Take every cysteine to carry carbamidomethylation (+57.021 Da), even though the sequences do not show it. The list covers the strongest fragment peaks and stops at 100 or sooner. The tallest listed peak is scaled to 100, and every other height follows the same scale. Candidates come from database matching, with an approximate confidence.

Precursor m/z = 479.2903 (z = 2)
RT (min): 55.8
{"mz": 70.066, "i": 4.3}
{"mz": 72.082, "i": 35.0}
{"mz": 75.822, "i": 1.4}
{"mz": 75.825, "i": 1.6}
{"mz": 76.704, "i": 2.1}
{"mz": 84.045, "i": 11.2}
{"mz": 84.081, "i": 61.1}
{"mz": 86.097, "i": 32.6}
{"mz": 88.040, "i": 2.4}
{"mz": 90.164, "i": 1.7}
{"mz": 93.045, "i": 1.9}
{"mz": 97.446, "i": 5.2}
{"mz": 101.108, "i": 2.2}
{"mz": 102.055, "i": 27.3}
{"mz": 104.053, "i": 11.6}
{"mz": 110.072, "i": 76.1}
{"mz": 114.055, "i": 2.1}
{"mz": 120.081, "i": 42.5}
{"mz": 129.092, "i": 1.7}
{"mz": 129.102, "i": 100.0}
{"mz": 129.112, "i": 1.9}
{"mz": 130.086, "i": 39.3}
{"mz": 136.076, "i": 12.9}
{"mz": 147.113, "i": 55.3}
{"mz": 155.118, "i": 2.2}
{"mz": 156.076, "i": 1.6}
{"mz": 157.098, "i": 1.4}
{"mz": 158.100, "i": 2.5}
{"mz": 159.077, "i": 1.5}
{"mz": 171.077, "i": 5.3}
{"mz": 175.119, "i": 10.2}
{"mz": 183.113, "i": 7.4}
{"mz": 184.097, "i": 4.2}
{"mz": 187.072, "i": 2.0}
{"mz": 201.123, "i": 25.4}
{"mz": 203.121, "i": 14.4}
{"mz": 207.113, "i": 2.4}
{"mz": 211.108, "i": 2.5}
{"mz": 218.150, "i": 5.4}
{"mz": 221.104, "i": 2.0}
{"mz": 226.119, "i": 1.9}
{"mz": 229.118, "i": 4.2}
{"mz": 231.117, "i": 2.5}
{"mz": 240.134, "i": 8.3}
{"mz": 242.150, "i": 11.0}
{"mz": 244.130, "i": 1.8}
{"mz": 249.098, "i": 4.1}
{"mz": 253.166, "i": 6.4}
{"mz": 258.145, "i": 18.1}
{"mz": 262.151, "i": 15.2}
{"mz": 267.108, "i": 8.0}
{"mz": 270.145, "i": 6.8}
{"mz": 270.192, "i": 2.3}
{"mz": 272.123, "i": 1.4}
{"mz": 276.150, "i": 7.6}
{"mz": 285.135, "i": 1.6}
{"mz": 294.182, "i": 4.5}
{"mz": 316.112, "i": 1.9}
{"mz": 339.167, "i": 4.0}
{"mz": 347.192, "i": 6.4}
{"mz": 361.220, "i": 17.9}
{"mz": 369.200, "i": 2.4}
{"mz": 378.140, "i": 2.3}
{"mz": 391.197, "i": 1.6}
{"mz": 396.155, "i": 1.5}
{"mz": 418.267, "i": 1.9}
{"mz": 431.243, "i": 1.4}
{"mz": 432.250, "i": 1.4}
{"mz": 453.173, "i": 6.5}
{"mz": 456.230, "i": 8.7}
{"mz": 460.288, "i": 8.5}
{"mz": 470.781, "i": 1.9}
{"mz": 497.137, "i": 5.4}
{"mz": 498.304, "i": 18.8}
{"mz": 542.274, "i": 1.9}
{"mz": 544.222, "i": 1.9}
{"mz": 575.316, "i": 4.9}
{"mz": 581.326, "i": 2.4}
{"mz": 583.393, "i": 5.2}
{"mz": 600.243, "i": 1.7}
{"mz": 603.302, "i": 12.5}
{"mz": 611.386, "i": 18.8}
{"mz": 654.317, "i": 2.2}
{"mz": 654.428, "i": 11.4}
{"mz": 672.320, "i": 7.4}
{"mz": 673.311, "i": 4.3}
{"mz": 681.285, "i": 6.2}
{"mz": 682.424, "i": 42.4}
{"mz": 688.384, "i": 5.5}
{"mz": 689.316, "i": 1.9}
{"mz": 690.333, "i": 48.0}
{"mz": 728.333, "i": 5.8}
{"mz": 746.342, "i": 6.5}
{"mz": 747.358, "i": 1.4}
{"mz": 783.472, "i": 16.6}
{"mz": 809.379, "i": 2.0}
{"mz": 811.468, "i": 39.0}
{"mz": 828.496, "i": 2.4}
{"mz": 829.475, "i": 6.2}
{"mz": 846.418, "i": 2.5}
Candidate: LRVELAEK
Assignment confidence: possible, 60%
Observed mass: 956.566 Da
Assignments: 72.082 = imm V, 84.045 = imm E-H2O, 84.081 = imm K-NH3, 86.097 = imm L/I, 101.108 = imm K, 102.055 = imm E, 129.102 = y1-H2O, 129.112 = imm R, 130.086 = y1-NH3, 147.113 = y1, 253.166 = b2-NH3, 258.145 = y2-H2O, 270.192 = b2, 347.192 = y3, 470.781 = p-NH3²⁺, 498.304 = b4, 583.393 = a5, 611.386 = b5, 654.428 = a6, 682.424 = b6, 688.384 = y6, 783.472 = a7, 811.468 = b7

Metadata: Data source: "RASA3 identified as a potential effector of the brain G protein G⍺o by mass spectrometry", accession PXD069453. The biological source of the sample is Mus musculus. Digestion protease: trypsin. Fragmentation by HCD; spectra measured on Q Exactive Plus.